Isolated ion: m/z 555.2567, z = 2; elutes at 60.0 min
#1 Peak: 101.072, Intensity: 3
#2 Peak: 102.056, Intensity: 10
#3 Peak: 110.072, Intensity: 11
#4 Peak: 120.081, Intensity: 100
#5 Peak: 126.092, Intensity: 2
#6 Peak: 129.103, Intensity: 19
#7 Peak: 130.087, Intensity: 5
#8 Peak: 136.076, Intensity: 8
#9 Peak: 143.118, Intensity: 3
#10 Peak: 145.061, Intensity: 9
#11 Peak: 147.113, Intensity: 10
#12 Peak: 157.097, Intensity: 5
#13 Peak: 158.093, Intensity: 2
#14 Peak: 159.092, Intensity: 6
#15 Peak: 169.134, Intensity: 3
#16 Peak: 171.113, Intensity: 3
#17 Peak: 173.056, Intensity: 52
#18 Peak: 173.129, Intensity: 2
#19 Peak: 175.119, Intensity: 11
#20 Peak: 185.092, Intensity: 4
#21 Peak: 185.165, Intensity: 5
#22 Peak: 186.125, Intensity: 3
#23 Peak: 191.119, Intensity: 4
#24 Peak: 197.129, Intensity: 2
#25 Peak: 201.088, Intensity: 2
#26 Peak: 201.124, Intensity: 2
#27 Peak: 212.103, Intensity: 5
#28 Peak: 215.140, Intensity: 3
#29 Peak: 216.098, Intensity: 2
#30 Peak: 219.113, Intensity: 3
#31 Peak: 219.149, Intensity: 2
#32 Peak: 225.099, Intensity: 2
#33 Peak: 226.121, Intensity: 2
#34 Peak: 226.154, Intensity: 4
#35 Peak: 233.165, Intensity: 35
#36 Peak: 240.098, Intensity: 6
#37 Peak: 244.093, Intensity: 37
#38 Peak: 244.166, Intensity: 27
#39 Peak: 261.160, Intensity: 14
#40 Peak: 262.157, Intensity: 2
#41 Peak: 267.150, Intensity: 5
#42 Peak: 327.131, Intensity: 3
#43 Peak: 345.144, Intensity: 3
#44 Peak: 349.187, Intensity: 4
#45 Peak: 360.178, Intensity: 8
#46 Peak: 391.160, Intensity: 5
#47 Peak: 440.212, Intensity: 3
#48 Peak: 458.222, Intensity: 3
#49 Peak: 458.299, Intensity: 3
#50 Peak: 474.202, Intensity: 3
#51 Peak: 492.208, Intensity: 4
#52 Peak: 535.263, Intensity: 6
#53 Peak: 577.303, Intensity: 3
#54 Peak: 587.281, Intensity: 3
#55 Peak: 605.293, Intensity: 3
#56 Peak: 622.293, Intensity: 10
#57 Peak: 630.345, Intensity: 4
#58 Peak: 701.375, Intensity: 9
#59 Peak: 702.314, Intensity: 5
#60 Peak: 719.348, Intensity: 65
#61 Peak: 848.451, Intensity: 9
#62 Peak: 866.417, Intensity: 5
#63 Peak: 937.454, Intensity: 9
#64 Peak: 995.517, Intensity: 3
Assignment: [+43.0058]-EAFPSWSSR - high, 99%
Calculated mass: 1108.4938 Da
Matched intensity: 59%
From protein: 2-aminomuconic semialdehyde dehydrogenase (ALDH8A1, Q9H2A2)
Protein positions: 56-64
Species: Homo sapiens
Residues the ladder does not order: none
Annotated peaks: y1+ +R 175.119, y3+ +SS 349.187, y4+ +W 535.263, y5+ +S 622.293, y6+ +P 719.348, y6++ 360.178, y7+ +F 866.417, y8+ +A 937.454, b1+ +[+43.0058]-E 173.056, b2+ +A 244.093, b3+ +F 391.160, y1-NH3+ 158.093, a1+ 145.061, a2+ 216.098, internal-PS-CO 157.097, internal-PS 185.092, internal-AF-CO 191.119, internal-AF 219.113, imm. E 102.056, imm. F 120.081, imm. W 159.092

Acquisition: Biological source: Homo sapiens. The protease used was trypsin. Tandem mass spectra were obtained by HCD.